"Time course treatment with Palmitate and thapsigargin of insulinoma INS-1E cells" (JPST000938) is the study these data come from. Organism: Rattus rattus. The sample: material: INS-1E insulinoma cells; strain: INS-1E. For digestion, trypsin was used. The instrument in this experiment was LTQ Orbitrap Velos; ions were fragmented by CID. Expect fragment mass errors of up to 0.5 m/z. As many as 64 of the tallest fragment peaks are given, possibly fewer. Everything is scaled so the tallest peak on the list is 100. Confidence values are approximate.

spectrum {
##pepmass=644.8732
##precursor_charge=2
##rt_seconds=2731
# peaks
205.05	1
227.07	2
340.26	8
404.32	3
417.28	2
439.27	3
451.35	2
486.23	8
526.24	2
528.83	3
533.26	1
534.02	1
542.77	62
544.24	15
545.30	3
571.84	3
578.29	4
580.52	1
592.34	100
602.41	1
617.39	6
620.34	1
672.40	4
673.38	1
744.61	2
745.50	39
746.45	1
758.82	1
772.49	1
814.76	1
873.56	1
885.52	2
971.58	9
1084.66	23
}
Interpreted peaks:
m/z 544.24: y(5)
m/z 672.40: y(6) +Q
m/z 885.52: y(8) +NV
m/z 404.32: b(1) +[+304.2054]-V
m/z 617.39: b(3) +NV
m/z 745.50: b(4) +Q
m/z 971.58: b(6) +PE
m/z 1084.66: b(7) +L
m/z 526.24: y(5)-H2O
m/z 545.30: y(5) M+1
m/z 673.38: y(6) M+1
m/z 746.45: b(4) M+1
What it could be: {"[+304.2054]-VNVQPELVS": 0.99}
Chemical formula: C50[13C]7H97N14[15N]O18
Calculated monoisotopic mass: 1287.7341 Da
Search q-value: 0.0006
Protein: Geranylgeranyl transferase type-2 subunit beta (Rabggtb, Q08603)
Location: 323-331
Residues the ladder does not order: N2-V3, P5-E6, V8-S9